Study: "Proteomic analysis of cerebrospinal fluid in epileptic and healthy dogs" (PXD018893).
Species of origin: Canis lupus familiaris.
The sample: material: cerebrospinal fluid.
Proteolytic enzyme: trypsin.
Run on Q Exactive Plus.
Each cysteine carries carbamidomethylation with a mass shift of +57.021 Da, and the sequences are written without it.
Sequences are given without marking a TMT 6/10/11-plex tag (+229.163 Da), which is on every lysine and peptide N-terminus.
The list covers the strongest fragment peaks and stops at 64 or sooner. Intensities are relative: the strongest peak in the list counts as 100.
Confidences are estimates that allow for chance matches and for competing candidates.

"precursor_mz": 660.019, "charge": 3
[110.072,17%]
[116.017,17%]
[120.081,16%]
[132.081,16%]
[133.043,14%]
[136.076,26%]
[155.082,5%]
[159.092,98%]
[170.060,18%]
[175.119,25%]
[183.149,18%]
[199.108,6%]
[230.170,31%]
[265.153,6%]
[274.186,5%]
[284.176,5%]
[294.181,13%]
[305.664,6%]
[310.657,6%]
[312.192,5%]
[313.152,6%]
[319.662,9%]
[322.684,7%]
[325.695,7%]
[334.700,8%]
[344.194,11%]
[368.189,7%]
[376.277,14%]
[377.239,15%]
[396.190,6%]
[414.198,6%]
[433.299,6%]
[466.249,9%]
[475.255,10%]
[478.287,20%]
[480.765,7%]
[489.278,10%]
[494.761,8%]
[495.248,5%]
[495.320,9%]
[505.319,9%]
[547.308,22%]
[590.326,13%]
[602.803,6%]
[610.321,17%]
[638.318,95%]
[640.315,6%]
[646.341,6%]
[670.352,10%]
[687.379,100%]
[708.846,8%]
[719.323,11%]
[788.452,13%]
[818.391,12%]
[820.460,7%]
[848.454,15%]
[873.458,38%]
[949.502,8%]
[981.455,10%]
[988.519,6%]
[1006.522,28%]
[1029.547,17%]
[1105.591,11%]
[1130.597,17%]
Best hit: FTCPLTGVWPTNTVR, very strong
Modified residues: only the fixed ones | Elemental formula: C87[13C]4H141N22[15N]O24S | Share of listed intensity explained: 65% | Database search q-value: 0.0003 | Protein match: Beta-2-glycoprotein 1 (APOH, P33703) | Species: Canis lupus | Observed mass: 1977.035 Da | Residues the ladder does not order: P4-L5, N12-T13
Identified fragments: 120.081 is imm F, 133.043 is imm C(cam), 159.092 is imm W, 175.119 is y1, 199.108 is PT internal, 230.170 is intact tag, 274.186 is y2, 294.181 is PLT-H2O internal, 312.192 is PLT internal, 313.152 is PTN internal, 344.194 is y6^2, 377.239 is b1, 414.198 is PTNT internal, 478.287 is b2, 489.278 is y4, 590.326 is y5, 610.321 is a3, 638.318 is b3, 670.352 is y6-NH3, 687.379 is y6, 820.460 is a5, 848.454 is b5, 873.458 is y7, 949.502 is b6, 988.519 is b7-H2O, 1006.522 is b7, 1029.547 is y9, 1105.591 is b8, 1130.597 is y10